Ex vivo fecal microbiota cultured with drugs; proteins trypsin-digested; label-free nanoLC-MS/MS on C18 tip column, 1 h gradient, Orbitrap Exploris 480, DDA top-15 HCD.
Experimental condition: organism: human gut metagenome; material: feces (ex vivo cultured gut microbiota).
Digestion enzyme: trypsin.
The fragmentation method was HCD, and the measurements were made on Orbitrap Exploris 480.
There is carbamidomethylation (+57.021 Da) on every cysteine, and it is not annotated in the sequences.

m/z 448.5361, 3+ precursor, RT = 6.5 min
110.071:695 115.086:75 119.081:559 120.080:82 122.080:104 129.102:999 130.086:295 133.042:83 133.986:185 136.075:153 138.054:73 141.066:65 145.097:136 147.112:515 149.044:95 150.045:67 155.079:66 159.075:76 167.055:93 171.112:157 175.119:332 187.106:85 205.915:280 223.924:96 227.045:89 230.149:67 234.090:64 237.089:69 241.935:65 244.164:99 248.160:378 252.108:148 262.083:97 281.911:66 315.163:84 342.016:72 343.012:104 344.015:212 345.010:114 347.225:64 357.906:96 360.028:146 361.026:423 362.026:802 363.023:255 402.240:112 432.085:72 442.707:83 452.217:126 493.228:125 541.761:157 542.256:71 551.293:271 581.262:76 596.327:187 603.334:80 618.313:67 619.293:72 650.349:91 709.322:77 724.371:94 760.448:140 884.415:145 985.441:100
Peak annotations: 175.119 (y_1 +R), 402.240 (y_4 +GAV), 596.327 (y_6 +GH), 724.371 (y_7 +Q), 884.415 (y_8 +C), 442.707 (y_8^2), 985.441 (y_9 +T), 493.228 (y_9^2), 541.761 (y_10^2 +P), 262.083 (b_2 +TC), 234.090 (a_2), 110.071 (immonium H), 133.042 (immonium C(cam))
Matches:
1. TCPTCQGHGAVR, 99%
Modifications: only the fixed ones
Molecular formula: C52H86N20O18S2
Calculated mass: 1342.5870 Da
Error: -0.4 ppm
Share of listed intensity explained: 21%
Cleavages seen: 7 of 11
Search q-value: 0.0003
Observed mass: 1342.586 Da